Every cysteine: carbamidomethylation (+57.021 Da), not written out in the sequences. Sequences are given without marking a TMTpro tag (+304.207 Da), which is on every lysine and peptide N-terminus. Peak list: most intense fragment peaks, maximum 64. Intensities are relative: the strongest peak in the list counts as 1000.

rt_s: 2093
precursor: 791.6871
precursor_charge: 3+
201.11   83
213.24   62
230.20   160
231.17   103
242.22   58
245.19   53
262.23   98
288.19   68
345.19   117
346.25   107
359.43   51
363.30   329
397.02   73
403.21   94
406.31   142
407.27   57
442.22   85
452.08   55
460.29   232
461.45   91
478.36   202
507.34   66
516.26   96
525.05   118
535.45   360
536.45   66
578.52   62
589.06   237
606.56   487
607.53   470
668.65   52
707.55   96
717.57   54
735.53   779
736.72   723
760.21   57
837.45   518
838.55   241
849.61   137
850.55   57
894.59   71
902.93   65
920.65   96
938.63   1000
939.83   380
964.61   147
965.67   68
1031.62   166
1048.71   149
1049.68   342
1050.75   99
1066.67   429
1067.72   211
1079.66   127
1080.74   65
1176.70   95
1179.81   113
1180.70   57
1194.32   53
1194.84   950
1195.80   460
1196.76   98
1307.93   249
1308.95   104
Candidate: TEAEGGDDDLQTTEEDTSR, very high, 99%
Modified residues: only the fixed ones | Precursor mass error: -1.2 ppm | Matched intensity: 54% | Bonds covered: 15 of 18 | Source protein: Sprouty-related, EVH1 domain-containing protein 1 (Spred1, Q924S8) | Measured neutral mass: 2372.039 Da | Stretches of unproven order: T13-E15, S18-R19
Explained peaks: 262.23 y2; 363.30 y3; 397.02 b5^2; 406.31 b1; 460.29 y4-18; 461.45 y4-18 isotope; 478.36 y4; 525.05 y9-18^2; 535.45 b2; 536.45 b2 isotope; 578.52 a3; 589.06 b9-18^2; 606.56 b3; 707.55 a4; 717.57 b4-18; 735.53 b4; 760.21 b12-18^2; 837.45 y7; 838.55 y7 isotope; 849.61 b6; 850.55 b6 isotope; 938.63 y8; 964.61 b7; 965.67 b7 isotope; 1066.67 y9; 1067.72 y9 isotope; 1079.66 b8; 1080.74 b8 isotope; 1176.70 b9-18; 1179.81 y10; 1180.70 y10 isotope

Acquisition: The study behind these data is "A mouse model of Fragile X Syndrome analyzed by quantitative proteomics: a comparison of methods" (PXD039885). The sample originates from Mus musculus. Conditions of this sample: material: cerebellum; tmt mix: wild type and Fmr1 knockout. The digesting enzyme was trypsin. Instrument used: Orbitrap Eclipse. Fragmentation used: HCD. Fragment tolerance: 0.5 m/z.